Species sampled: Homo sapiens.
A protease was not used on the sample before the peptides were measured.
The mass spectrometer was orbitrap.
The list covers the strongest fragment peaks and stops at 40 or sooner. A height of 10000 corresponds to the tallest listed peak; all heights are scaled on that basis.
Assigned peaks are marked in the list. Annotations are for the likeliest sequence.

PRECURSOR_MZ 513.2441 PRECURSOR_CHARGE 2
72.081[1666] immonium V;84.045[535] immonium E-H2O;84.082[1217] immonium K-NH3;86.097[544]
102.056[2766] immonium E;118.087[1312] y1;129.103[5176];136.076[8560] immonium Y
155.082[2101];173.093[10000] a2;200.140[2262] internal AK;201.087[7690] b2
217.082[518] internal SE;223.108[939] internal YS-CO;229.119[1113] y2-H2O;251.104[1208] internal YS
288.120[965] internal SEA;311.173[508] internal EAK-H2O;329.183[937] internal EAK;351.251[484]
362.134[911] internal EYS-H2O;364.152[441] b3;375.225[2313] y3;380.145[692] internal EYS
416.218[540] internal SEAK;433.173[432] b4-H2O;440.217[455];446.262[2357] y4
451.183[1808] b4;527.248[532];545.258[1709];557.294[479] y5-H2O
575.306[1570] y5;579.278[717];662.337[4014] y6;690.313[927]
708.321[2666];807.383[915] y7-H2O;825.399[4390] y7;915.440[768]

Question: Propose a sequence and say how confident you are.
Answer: AEYSEAKEV [99%]

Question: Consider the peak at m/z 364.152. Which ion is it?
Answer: At m/z 364.152: b3, corresponding to the first 3 residues (AEY), charge 1+.

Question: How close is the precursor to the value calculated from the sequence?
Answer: Calculation gives m/z 513.2429, hence an error of +2.3 ppm.

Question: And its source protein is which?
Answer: Solute carrier family 26 member 6 (SLC26A6, Q9BXS9), residues 529 to 537.